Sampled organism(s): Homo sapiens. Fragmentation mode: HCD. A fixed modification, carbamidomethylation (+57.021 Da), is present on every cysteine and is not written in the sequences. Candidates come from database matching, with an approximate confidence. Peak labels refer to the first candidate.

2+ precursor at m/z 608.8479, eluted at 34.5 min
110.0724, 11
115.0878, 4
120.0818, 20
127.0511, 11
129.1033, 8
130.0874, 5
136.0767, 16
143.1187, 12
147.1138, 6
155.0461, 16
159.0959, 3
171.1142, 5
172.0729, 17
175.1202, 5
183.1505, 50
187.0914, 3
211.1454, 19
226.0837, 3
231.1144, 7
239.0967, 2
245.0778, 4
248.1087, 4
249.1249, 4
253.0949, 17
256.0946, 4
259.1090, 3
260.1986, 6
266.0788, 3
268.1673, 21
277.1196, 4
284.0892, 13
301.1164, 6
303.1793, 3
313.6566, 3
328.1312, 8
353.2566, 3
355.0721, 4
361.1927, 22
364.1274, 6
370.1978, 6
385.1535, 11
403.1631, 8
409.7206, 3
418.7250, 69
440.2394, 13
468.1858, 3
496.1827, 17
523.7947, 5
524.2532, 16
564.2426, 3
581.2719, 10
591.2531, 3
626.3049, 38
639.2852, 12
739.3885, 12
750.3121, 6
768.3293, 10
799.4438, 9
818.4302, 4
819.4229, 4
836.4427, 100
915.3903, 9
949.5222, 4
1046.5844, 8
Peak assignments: 175.1202 is y1 +R | 303.1793 is y3 +AG | 440.2394 is y4 +H | 626.3049 is y6 +GE | 313.6566 is y6²⁺ | 739.3885 is y7 +L | 370.1978 is y7²⁺ | 836.4427 is y8 +P | 418.7250 is y8²⁺ | 949.5222 is y9 +L | 1046.5844 is y10 +P | 523.7947 is y10²⁺ | 171.1142 is b2 +GL | 268.1673 is b3 +P | 361.1927 is y7-H2O²⁺ | 818.4302 is y8-H2O | 819.4229 is y8-NH3 | 409.7206 is y8-H2O²⁺ | 143.1187 is a2 | 183.1505 is internal-LP-CO | 211.1454 is internal-LP | 110.0724 is imm(H)
Suggested sequence: GLPLPLGEHAGR, high, 99%
PTMs: none
Chemical formula: C54H89N17O15
Mass error: +7.3 ppm
Intensity explained: 56%
Cleavages seen: 8 of 11
Protein match: Enhancer of mRNA-decapping protein 3 (EDC3, Q96F86)
Residues: 462-473
Species: Homo sapiens